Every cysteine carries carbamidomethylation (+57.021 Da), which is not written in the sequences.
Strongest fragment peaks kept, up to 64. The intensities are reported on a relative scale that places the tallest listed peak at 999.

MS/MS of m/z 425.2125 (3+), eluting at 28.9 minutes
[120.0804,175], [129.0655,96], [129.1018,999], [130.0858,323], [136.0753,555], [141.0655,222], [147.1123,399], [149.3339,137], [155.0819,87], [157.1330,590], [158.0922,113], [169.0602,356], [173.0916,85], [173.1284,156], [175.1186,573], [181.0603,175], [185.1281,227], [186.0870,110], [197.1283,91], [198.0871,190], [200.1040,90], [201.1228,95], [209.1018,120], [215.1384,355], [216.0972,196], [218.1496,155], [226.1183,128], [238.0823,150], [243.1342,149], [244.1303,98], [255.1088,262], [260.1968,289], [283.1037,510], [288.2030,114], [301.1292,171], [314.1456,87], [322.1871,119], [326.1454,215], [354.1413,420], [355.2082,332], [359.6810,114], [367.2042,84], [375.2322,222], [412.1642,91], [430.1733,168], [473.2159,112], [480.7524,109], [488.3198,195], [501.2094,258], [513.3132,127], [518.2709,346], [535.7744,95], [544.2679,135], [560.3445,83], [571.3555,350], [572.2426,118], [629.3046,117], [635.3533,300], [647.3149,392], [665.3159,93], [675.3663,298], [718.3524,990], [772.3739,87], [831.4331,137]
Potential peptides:
#1 EGGGAALAEYHAK - 0.99
Modifications: none
Theoretical neutral mass: 1272.6099 Da
Precursor mass error: +4.6 ppm
Explained intensity: 49%
Bond coverage: 7 of 12
Protein: Apolipoprotein A-I (APOA1, A0A6J2BWZ3)
Position in protein: 206-218
Measured neutral mass: 1272.616 Da
Residues whose order the peaks leave open: E1-A6
Fragment annotation:
[120.0804,175] = unassigned, [129.0655,96] = unassigned, [129.1018,999] = y1-H2O, [130.0858,323] = y1-NH3, [136.0753,555] = imm(Y), [141.0655,222] = unassigned, [147.1123,399] = y1, [149.3339,137] = unassigned, [155.0819,87] = unassigned, [157.1330,590] = unassigned, [158.0922,113] = unassigned, [169.0602,356] = b2-H2O, [173.0916,85] = unassigned, [173.1284,156] = unassigned, [175.1186,573] = unassigned, [181.0603,175] = unassigned, [185.1281,227] = unassigned, [186.0870,110] = int GGA, [197.1283,91] = unassigned, [198.0871,190] = unassigned, [200.1040,90] = int GAA, [201.1228,95] = y2-NH3, [209.1018,120] = unassigned, [215.1384,355] = unassigned, [216.0972,196] = a3, [218.1496,155] = y2, [226.1183,128] = unassigned, [238.0823,150] = unassigned, [243.1342,149] = unassigned, [244.1303,98] = unassigned, [255.1088,262] = unassigned, [260.1968,289] = unassigned, [283.1037,510] = b4-H2O, [288.2030,114] = unassigned, [301.1292,171] = unassigned, [314.1456,87] = unassigned, [322.1871,119] = unassigned, [326.1454,215] = unassigned, [354.1413,420] = b5-H2O, [355.2082,332] = y3, [359.6810,114] = y6(2+), [367.2042,84] = unassigned, [375.2322,222] = unassigned, [412.1642,91] = int EYH-H2O, [430.1733,168] = int EYH, [473.2159,112] = unassigned, [480.7524,109] = unassigned, [488.3198,195] = unassigned, [501.2094,258] = int AEYH, [513.3132,127] = unassigned, [518.2709,346] = y4, [535.7744,95] = unassigned, [544.2679,135] = unassigned, [560.3445,83] = unassigned, [571.3555,350] = unassigned, [572.2426,118] = unassigned, [629.3046,117] = y5-H2O, [635.3533,300] = unassigned, [647.3149,392] = y5, [665.3159,93] = unassigned, [675.3663,298] = unassigned, [718.3524,990] = y6, [772.3739,87] = unassigned, [831.4331,137] = y7

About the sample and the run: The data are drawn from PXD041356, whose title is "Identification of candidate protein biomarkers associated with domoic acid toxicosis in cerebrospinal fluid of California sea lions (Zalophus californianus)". Sample from Zalophus californianus. Proteomics of cerebrospinal fluid from stranded California sea lions to find candidate biomarkers of domoic acid toxicosis. Animals were grouped as acute toxicosis (n=8), chronic toxicosis (n=19) or no toxicosis (n=13), with 40 post-mortem CSF samples analysed label-free. Experimental condition: material: cerebrospinal fluid; setting: stranded animals in rehabilitation, collected post-mortem. Cleaved with trypsin. The mass spectrometer was Orbitrap Fusion Lumos.